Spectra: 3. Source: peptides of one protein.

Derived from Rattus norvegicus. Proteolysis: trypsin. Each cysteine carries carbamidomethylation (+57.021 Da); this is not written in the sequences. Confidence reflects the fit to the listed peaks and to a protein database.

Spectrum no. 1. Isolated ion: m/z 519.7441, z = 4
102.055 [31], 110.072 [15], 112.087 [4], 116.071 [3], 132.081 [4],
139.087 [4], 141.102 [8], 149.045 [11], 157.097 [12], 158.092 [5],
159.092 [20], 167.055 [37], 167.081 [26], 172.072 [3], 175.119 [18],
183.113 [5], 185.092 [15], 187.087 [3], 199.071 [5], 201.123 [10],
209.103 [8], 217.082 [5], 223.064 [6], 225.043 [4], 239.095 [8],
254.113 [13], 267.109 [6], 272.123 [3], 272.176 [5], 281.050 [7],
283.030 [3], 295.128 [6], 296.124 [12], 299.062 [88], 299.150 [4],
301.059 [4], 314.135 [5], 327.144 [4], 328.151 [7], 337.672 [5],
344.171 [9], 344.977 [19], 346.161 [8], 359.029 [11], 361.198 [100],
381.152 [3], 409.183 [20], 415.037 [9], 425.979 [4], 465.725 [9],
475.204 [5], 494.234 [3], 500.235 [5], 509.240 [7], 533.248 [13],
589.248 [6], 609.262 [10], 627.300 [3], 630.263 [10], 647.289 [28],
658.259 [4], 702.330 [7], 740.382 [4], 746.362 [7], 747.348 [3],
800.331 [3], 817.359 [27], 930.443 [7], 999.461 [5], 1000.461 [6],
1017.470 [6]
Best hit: AHHENLDISPSEVNGDWR (very strong)
Fragment assignments:
102.055,imm E
110.072,imm H
112.087,imm R-NH3
157.097,int. SP-CO
158.092,y1-NH3
159.092,imm W
167.081,int. SP-H2O
172.072,int. NG
175.119,y1
183.113,int. IS-H2O
185.092,int. SP
199.071,int. SE-H2O
201.123,int. IS
209.103,b2
217.082,int. SE
254.113,int. SPS-H2O
267.109,int. HE
272.123,int. SPS
295.128,b5++
296.124,int. PSE-H2O
314.135,int. PSE
328.151,b3-H2O
344.171,y2-NH3
346.161,b3
361.198,y2
381.152,int. HEN
409.183,b7++
465.725,b8++
475.204,b4
494.234,int. HENL
500.235,b9-H2O++
509.240,b9++
533.248,y4
589.248,b5
630.263,y5-NH3
647.289,y5
702.330,b6
746.362,y6
800.331,b7-NH3
817.359,b7
930.443,b8
999.461,b9-H2O
1000.461,b9-H2O M+1
1017.470,b9

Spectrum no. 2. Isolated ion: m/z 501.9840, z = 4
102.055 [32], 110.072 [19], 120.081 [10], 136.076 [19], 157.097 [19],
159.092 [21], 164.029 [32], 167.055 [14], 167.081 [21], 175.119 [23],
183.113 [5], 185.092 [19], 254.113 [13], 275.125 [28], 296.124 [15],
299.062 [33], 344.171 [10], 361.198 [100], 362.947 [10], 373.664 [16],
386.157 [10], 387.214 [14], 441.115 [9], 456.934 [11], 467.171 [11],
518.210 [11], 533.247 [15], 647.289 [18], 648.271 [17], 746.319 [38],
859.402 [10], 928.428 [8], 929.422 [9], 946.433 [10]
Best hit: HHENLDISPSEVNGDWR (very strong)
Fragment assignments:
102.055,imm E
110.072,imm H
157.097,int. SP-CO
159.092,imm W
167.081,int. SP-H2O
175.119,y1
185.092,int. SP
275.125,b2
344.171,y2-NH3
361.198,y2
373.664,b6++
386.157,b3-H2O
518.210,b4
533.247,y4
647.289,y5
746.319,b6
859.402,b7
928.428,b8-H2O
946.433,b8

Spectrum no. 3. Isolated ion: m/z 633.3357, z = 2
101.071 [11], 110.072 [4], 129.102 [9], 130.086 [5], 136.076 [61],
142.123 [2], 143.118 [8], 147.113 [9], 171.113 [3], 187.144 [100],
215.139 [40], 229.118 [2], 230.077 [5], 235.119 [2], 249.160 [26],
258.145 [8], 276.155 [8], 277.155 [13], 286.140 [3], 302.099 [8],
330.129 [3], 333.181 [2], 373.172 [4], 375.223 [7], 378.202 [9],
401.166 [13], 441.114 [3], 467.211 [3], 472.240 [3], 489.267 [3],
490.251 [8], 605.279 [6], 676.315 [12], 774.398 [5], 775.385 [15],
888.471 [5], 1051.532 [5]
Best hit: TLYIVADN[Deamidated]VEK (strong)
Fragment assignments:
129.102,y1-H2O
130.086,y1-NH3
136.076,imm Y
143.118,int. VA-CO
147.113,y1
171.113,int. VA
187.144,a2
215.139,b2
229.118,int. VE
249.160,int. LY-CO
258.145,y2-H2O
276.155,y2
277.155,int. LY
286.140,int. VAD
302.099,int. ADN[Deamidated]
330.129,int. DN[Deamidated]V
375.223,y3
378.202,b3
401.166,int. VADN[Deamidated]
472.240,y4-H2O
490.251,y4
605.279,y5
676.315,y6
775.385,y7
888.471,y8
1051.532,y9

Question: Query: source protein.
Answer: Odorant-binding protein (Obp1f, P08937).

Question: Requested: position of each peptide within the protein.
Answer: AHHENLDISPSEVNGDWR (16-33), HHENLDISPSEVNGDWR (17-33), TLYIVADNVEK (34-44).

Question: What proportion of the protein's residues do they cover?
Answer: Coverage 17% (29/172 residues).